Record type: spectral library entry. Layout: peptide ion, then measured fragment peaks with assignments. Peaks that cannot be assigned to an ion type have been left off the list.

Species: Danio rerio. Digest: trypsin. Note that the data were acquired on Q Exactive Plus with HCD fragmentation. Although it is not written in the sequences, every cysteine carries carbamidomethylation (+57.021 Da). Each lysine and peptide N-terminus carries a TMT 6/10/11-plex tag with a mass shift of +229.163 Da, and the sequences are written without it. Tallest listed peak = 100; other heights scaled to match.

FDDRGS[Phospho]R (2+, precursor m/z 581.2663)
112.087   2.5 immonium R-NH3
157.108   2.0 y1-H2O
175.118   10.4 y1
230.169   4.9 cleaved tag
301.160   3.3 y3-H3PO4
382.199   2.0 b4^2
410.710   2.3 b5^2
445.220   3.0 b6-H3PO4^2
457.262   4.6 y4-H3PO4
492.264   12.6 b2
532.275   100.0 p-H3PO4^2
572.287   3.1 y5-H3PO4
607.289   10.0 b3
889.428   2.7 b6-H3PO4
How sure: confident

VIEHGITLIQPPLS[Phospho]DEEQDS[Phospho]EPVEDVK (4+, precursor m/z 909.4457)
169.133   50.6 int. PV-CO
197.128   28.4 int. PV
230.170   24.4 cleaved tag
326.170   12.7 int. EPV
376.274   97.9 y1
383.225   38.7 b5^2
439.767   31.2 b6^2
441.197   14.1 int. PVED
458.269   66.3 y6^2
475.343   62.7 y2
481.285   100.0 b7-H2O^2
490.291   57.9 b7^2
537.827   58.3 b8-H2O^2
546.833   57.3 b8^2
571.365   11.2 b3
590.369   64.4 y3
603.374   39.3 b9^2
667.403   61.1 b10^2
708.421   13.6 b4
719.411   88.6 y4
818.479   22.2 y5
878.527   16.3 b6
915.536   67.5 y6
1092.659   11.2 b8
1102.491   12.8 y17-H3PO4^2
1205.741   26.9 b9
1333.800   48.0 b10
How sure: confident

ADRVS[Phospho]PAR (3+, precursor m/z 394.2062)
112.087   10.8 immonium R-NH3
175.119   27.2 y1
230.170   4.8 cleaved tag
246.155   4.2 y2
286.671   31.5 b3^2
334.203   6.5 y6-H3PO4^2
336.204   4.1 b4^2
343.208   31.8 y3
361.546   100.0 p-H3PO4^3
370.715   37.9 b5-H3PO4^2
412.229   7.6 y4-H3PO4
416.234   12.1 b2
454.759   4.2 b7-H3PO4^2
511.299   4.9 y5-H3PO4
555.307   6.5 b3-NH3
How sure: confident

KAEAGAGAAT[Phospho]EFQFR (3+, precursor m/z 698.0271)
120.081   4.3 immonium F
175.118   7.6 y1
230.169   10.8 cleaved tag
394.256   11.0 b3^2
429.775   4.1 b4^2
458.285   6.1 b5^2
493.803   6.8 b6^2
522.314   8.3 b7^2
557.833   8.9 b8^2
593.351   5.8 b9^2
597.311   5.4 y4
634.869   7.2 b10-H3PO4^2
665.364   100.0 p-H3PO4^3
726.353   4.1 y5
809.391   3.0 y6-H3PO4
880.426   2.8 y7-H3PO4
1008.483   3.9 y9-H3PO4
1207.580   2.7 y12-H3PO4
How sure: confident